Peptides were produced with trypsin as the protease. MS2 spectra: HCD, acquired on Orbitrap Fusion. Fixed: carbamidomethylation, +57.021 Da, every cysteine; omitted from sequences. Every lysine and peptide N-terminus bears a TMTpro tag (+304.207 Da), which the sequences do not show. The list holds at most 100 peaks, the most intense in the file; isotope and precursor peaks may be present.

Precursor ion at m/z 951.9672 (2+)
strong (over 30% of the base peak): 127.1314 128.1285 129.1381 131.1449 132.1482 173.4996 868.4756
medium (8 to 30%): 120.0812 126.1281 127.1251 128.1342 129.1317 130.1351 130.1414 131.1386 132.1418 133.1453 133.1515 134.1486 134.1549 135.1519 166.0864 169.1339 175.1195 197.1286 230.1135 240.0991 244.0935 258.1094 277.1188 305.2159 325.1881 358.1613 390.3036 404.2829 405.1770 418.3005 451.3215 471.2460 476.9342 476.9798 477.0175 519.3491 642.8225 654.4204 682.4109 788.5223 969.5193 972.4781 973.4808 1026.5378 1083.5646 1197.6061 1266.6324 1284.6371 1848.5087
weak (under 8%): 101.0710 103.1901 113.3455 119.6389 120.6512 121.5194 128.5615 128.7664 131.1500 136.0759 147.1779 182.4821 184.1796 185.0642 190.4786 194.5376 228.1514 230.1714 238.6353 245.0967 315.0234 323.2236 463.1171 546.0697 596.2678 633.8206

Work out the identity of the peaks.
166.0864 is y1 +F, 418.3005 is b1 +I, 519.3491 is b2 +T, 682.4109 is b3 +Y, 868.4756 is b5 +GE, 969.5193 is b6 +T, 1026.5378 is b7 +G, 1083.5646 is b8 +G, 1197.6061 is b9 +N, 1284.6371 is b10 +S, 277.1188 is y2-H2O, 405.1770 is y3-H2O, 1266.6324 is b10-H2O, 390.3036 is a1, 654.4204 is a3, 325.1881 is internal PVQ, 101.0710 is immonium Q, 120.0812 is immonium F, 136.0759 is immonium Y, 305.2159 is intact tag, 126.1281 is reporter, 127.1251 is reporter, 127.1314 is reporter, 128.1285 is reporter, 128.1342 is reporter, 129.1317 is reporter, 129.1381 is reporter, 130.1351 is reporter, 130.1414 is reporter, 131.1386 is reporter, 131.1449 is reporter, 131.1500 is reporter, 132.1418 is reporter, 132.1482 is reporter, 133.1453 is reporter, 133.1515 is reporter, 134.1486 is reporter, 134.1549 is reporter, 135.1519 is reporter

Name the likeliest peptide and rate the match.
ITYGETGGNSPVQEF
Match probability: 90%
Competing matches: none in contention